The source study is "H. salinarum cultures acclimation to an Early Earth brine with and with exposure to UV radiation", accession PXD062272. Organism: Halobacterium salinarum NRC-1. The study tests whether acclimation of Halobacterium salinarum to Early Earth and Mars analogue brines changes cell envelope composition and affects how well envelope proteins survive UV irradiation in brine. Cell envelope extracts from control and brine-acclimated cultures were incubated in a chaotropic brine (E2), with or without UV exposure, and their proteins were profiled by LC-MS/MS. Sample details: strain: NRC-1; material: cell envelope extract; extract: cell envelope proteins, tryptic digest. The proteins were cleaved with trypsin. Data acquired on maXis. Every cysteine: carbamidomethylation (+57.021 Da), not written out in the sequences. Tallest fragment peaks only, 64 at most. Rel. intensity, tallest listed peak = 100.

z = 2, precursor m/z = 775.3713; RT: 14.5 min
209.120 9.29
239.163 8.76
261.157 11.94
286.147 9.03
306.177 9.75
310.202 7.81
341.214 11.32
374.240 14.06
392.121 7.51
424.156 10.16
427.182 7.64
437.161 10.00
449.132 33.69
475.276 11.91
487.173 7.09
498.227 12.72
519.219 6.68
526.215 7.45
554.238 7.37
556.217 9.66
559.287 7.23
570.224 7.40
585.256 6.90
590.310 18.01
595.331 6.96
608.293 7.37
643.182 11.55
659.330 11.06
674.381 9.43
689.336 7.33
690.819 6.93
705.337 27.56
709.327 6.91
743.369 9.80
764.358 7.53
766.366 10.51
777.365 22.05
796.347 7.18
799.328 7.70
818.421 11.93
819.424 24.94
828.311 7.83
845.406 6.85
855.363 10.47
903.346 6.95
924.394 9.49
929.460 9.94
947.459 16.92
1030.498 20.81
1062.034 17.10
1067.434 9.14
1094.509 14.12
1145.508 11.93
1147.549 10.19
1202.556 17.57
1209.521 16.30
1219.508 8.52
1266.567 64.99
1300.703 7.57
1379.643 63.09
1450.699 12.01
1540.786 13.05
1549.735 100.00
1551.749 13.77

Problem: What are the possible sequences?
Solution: AVLGDM[+15.9949]ELDDTLNK
How sure: very strong, 99%

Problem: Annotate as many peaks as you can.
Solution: prec at 1549.74 | y11 at 1266.57 | y12 at 1379.64 | int(GDM[+15.9949]E) at 449.13 | y6 at 705.34 | y9-64 at 1030.50 | y5 at 590.31 | y11-64 at 1202.56 | y8 at 947.46 | y10 at 1209.52 | y9 at 1094.51 | y3 at 374.24 | y2 at 261.16 | y7 at 818.42 | b4 at 341.21 | prec-18^2 at 766.37 | y8-18 at 929.46 | prec-64^2 at 743.37 | b8 at 845.41